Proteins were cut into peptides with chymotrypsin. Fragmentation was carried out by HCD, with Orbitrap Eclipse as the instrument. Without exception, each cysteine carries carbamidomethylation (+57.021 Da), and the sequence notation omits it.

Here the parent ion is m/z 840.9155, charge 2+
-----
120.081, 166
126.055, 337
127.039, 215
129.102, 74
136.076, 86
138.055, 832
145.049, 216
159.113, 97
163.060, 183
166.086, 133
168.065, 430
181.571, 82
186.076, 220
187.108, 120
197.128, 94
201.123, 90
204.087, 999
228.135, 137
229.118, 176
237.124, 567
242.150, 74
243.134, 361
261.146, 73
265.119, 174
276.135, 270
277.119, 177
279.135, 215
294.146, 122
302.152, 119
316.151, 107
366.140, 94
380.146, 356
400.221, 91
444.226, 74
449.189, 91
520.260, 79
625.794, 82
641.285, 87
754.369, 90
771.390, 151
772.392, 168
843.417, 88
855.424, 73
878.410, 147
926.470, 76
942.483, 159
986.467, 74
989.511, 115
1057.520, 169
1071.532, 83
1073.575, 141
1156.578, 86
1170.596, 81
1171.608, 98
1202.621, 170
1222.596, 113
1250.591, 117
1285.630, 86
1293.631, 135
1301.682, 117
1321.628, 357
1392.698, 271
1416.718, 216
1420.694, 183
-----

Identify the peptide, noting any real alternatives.
TYDVENRPGFAAVEL
Match probability: 0.99
Competing matches: nothing close

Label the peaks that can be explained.
- 120.081: imm. F
- 136.076: imm. Y
- 237.124: a2
- 242.150: internal AAV
- 243.134: y2-H2O
- 261.146: y2
- 265.119: b2
- 276.135: internal GFA
- 302.152: internal PGF
- 380.146: b3
- 444.226: internal PGFAA
- 625.794: b11++
- 878.410: b7
- 1073.575: y10
- 1202.621: y11
- 1222.596: a11
- 1250.591: b11
- 1293.631: a12
- 1301.682: y12
- 1321.628: b12
- 1392.698: a13
- 1416.718: y13
- 1420.694: b13

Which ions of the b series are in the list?
b2, b3, b7, b11, b12 and b13.

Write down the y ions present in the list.
y2, y10, y11, y12 and y13.